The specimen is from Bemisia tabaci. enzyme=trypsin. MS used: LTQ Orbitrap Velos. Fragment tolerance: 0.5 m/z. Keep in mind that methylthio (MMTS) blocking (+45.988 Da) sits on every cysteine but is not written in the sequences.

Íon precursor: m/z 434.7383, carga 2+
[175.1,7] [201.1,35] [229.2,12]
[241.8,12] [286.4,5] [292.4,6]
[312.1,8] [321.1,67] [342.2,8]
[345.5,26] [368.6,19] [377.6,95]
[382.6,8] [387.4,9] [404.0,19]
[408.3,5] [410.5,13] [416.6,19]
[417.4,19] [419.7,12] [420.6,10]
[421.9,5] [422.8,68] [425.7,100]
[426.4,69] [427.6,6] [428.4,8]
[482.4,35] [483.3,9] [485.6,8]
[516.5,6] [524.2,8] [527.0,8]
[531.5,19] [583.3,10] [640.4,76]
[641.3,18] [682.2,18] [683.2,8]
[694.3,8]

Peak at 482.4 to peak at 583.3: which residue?
The peaks are 100.9 apart, matching threonine (T) with residue mass 101.0.

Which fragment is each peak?
m/z 425.7: precursor-H2O++
m/z 377.6: y7++
m/z 640.4: y6
m/z 321.1: y6++
m/z 201.1: a2
m/z 482.4: y4
m/z 641.3: y6 M+1
m/z 241.8: y4++
m/z 229.2: b2
m/z 583.3: y5
m/z 483.3: y4 M+1
m/z 524.2: b5
m/z 694.3: b7
m/z 175.1: y1
m/z 292.4: y5++
m/z 286.4: b3

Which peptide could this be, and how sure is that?
DLGTHGIR - 90%

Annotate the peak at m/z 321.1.
m/z 321.1: y6++, the last 6 residues (GTHGIR), charge 2+.

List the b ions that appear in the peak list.
b2, b3, b5 and b7.